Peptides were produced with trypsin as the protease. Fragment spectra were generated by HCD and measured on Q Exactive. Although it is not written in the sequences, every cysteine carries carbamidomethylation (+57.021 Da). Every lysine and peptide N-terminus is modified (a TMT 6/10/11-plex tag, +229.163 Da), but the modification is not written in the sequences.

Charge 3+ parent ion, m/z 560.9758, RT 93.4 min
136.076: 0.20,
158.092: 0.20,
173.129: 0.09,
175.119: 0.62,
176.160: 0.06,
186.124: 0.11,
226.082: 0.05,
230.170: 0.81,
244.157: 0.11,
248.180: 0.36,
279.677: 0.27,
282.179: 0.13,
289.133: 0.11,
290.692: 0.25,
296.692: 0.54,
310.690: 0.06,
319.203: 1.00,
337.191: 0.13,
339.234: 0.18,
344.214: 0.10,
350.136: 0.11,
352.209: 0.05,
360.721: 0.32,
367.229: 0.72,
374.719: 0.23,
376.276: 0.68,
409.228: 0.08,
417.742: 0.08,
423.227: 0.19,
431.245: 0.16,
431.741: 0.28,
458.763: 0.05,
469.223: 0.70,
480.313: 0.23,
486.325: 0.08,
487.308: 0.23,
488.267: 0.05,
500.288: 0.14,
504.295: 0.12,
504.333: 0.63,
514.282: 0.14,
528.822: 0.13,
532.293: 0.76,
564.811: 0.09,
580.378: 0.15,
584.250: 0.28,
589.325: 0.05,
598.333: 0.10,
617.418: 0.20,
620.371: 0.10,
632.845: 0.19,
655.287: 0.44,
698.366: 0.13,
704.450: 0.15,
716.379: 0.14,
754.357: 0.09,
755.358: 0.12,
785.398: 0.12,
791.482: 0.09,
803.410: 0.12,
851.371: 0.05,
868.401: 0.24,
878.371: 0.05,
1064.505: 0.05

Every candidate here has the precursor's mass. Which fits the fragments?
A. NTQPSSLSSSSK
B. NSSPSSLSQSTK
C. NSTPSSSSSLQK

C, which is NSTPSSSSSLQK. b and y ions matched: 2 for A, 3 for B and 11 for C.

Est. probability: 0.99
Marked peaks: cleaved tag at 230.17, b(3) at 532.29, y(1) at 376.28, y(2) at 504.33, y(2)-17 at 487.31, y(3) at 617.42, b(2) at 431.25, y(4) at 704.45, b(5) at 716.38, b(3)-18 at 514.28, b(5)-18 at 698.37, b(6) at 803.41, b(6)-18 at 785.40, a(3) at 504.30, y(2)-17^2 at 244.16, b(1) at 344.21, y(5) at 791.48, y(2)-18 at 486.33, b(9) at 1064.51